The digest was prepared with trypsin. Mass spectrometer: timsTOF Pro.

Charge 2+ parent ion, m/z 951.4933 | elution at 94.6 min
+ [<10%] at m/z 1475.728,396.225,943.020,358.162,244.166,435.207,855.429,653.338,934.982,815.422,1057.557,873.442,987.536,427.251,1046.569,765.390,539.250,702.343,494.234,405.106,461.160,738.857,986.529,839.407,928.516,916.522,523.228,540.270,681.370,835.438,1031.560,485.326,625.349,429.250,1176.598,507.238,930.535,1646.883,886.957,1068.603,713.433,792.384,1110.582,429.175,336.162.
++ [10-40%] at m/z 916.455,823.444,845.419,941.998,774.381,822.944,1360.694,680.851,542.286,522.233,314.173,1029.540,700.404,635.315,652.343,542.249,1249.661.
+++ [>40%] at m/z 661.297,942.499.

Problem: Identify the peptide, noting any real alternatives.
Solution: ALEIDPSFLAALPEEMR, probability 0.99

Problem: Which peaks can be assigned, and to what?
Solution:
435.207,y3
661.297,y5
774.381,y6
845.419,y7
916.455,y8
1029.540,y9
1176.598,y10
1360.694,y12
680.851,y12²⁺
1475.728,y13
314.173,b3
427.251,b4
542.286,b5
873.442,b8
986.529,b9
1057.557,b10
855.429,b8-H2O
1110.582,b11-H2O
942.499,p-H2O²⁺
358.162,internal EID

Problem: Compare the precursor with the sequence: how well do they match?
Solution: Error in ppm: +6.1 (calculated m/z 951.4875).

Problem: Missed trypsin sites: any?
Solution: None present.

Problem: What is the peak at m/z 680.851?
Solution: Assignment for m/z 680.851: y12²⁺, i.e. the last 12 residues (PSFLAALPEEMR), charge 2+.